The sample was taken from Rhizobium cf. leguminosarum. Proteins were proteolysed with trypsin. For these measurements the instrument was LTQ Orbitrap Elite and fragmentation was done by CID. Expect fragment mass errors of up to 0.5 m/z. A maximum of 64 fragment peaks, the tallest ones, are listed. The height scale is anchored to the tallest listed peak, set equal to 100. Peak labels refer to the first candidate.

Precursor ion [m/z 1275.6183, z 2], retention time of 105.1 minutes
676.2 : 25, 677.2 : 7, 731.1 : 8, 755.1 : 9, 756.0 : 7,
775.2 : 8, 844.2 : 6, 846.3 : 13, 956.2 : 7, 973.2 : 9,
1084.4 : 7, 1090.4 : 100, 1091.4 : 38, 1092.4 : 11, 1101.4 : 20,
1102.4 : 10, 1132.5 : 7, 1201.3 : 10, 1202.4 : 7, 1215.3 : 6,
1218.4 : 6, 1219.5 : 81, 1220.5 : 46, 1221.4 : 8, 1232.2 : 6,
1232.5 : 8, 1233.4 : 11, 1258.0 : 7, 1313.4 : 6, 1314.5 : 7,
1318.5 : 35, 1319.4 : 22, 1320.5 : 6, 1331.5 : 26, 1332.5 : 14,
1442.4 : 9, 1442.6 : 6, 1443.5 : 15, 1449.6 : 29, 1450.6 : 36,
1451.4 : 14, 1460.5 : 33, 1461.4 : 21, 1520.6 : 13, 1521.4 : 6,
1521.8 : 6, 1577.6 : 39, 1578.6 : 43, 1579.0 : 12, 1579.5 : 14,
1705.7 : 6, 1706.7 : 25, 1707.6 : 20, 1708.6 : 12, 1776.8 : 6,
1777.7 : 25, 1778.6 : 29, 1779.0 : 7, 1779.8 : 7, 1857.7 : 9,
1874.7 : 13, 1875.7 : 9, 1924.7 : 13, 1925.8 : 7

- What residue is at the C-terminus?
  K = lysine.

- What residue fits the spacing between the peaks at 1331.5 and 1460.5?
  A gap of 129.0 fits glutamate (E), residue mass 129.0.

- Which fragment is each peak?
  [(676.2, "y7"), (775.2, "y8"), (846.3, "y9"), (1090.4, "y11"), (1219.5, "y12"), (1318.5, "y13"), (1449.6, "y14"), (1520.6, "y15"), (1577.6, "y16"), (1706.7, "y17"), (1777.7, "y18"), (1924.7, "y19"), (844.2, "b8"), (973.2, "b9"), (1101.4, "b11"), (1232.5, "b12"), (1331.5, "b13"), (1460.5, "b14"), (1874.7, "b18"), (755.1, "b7-H2O"), (956.2, "b9-NH3"), (1084.4, "b11-NH3"), (1215.3, "b12-NH3"), (1313.4, "b13-H2O"), (1314.5, "b13-NH3"), (1442.4, "b14-H2O"), (1443.5, "b14-NH3"), (1857.7, "b18-NH3"), (677.2, "y7 isotope"), (1091.4, "y11 isotope"), (1102.4, "b11 isotope"), (1220.5, "y12 isotope"), (1319.4, "y13 isotope"), (1332.5, "b13 isotope"), (1461.4, "b14 isotope"), (1578.6, "y16 isotope"), (1707.6, "y17 isotope"), (1778.6, "y18 isotope"), (1875.7, "b18 isotope"), (1925.8, "y19 isotope")]

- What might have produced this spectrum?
  LPDNVSFAEGAMVEPFAVGMQAAAK (99%)

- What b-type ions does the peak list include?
  b8, b9, b11, b12, b13, b14 and b18.

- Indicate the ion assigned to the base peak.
  The ion at m/z 1090.4 is y11, corresponding to the last 11 residues (PFAVGMQAAAK), charge 1+.

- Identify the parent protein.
  Sulfurtransferase (A4U53_00165, A0A179BVN9, Rhizobium leguminosarum), residues 139 to 163 (shared; other genes: 10).